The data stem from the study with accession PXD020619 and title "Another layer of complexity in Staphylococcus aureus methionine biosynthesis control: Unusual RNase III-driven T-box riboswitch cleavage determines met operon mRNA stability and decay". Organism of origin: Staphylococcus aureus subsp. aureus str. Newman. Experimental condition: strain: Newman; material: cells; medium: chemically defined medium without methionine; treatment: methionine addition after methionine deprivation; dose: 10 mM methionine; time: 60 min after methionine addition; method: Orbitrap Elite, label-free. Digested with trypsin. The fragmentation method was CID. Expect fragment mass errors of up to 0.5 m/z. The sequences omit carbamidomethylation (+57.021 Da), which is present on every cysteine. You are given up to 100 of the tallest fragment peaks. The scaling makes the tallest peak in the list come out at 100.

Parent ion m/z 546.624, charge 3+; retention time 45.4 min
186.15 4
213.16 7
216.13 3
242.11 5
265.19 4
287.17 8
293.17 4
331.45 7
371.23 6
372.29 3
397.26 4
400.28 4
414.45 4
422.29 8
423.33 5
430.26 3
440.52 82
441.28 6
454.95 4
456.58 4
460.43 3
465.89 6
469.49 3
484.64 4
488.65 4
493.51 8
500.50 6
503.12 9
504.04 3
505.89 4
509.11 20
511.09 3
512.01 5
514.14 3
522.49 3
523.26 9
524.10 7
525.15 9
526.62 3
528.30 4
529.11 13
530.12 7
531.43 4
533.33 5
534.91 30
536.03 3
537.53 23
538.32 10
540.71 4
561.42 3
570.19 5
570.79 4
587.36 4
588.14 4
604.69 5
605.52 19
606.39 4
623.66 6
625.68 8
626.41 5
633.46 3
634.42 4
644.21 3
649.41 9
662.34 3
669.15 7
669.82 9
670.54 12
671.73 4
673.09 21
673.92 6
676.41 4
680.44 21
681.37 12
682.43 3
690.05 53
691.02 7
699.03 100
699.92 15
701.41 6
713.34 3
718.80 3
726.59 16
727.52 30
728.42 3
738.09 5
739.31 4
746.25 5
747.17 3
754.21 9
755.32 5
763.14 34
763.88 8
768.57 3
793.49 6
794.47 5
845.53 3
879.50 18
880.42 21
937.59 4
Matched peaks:
699.03 → y11^2
440.52 → y7^2
690.05 → y11-H2O^2
763.14 → y12^2
880.42 → y7
680.44 → y5
509.11 → y12^3
422.29 → y3
701.41 → b5
793.49 → y6
371.23 → b3
242.11 → b2
937.59 → y8
845.53 → b7
Assignment: IKEQW(ox)GSLEEFKK
Posterior probability: 90%
Also possible: none
Mods: oxidation on W5 | Chemical formula: C75H116N18O23 | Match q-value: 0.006 | Protein match: Superoxide dismutase [Mn/Fe] 1 (sodA, P0A0J1) | Protein positions: 102-114 | Precursor neutral mass: 1636.850 Da | Residues whose order the peaks leave open: Q4-W5, F11-K13